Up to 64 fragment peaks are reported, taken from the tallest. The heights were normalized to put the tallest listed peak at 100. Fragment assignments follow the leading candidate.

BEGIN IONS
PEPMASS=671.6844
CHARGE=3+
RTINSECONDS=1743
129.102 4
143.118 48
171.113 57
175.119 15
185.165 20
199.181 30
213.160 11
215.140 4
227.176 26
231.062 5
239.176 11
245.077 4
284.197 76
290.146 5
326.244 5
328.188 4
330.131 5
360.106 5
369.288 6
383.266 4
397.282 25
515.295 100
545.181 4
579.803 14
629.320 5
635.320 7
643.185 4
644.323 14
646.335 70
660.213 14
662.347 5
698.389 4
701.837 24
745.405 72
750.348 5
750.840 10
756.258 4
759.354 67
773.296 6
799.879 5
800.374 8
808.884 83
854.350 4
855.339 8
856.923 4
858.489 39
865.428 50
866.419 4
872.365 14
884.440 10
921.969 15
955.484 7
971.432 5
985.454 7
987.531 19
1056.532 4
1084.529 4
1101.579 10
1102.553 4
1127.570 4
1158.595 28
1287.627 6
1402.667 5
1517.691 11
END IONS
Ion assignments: 515.295 (y4+), 808.884 (y14++), 284.197 (b3+), 745.405 (y6+), 646.335 (y5+), 759.354 (y13++), 171.113 (b2+), 865.428 (y15++), 143.118 (a2+), 858.489 (y7+), 199.181 (IL-CO internal), 1158.595 (y10+), 227.176 (IL internal), 397.282 (b4+), 701.837 (y12++), 185.165 (VI-CO internal), 987.531 (y8+), 175.119 (y1+), 921.969 (y16++), 579.803 (y10++), 644.323 (y11++), 213.160 (VI internal), 1517.691 (y13+), 750.840 (y13-NH3++), 1101.579 (y9+), 800.374 (y14-NH3++), 635.320 (y11-H2O++), 1287.627 (y11+), 369.288 (a4+), 799.879 (y14-H2O++), 750.348 (y13-H2O++), 1402.667 (y12+), 326.244 (VIL internal), 231.062 (DD internal), 360.106 (DDE internal), 330.131 (VDD internal), 290.146 (y2+), 328.188 (LVD internal), 245.077 (DE internal)
Candidate peptides: {"AVILVDDEGNEIVMPKDR": 0.99}
Chemical formula: C86H145N23O30S
Calculated monoisotopic mass: 2012.0248 Da
Mass error: +3.2 ppm
Matched intensity: 87%
Backbone bonds with an ion: 15 of 17
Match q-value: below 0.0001
Taxon: Cellulophaga lytica

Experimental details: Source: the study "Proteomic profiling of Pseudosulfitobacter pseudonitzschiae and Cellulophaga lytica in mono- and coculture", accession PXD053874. Organisms in this study: Cellulophaga lytica and Pseudosulfitobacter pseudonitzschiae. Experimental condition: material: cells from agar colonies; medium: RMAR agar (1.2% agar). Protease: trypsin. Setup: Orbitrap Exploris 480, HCD.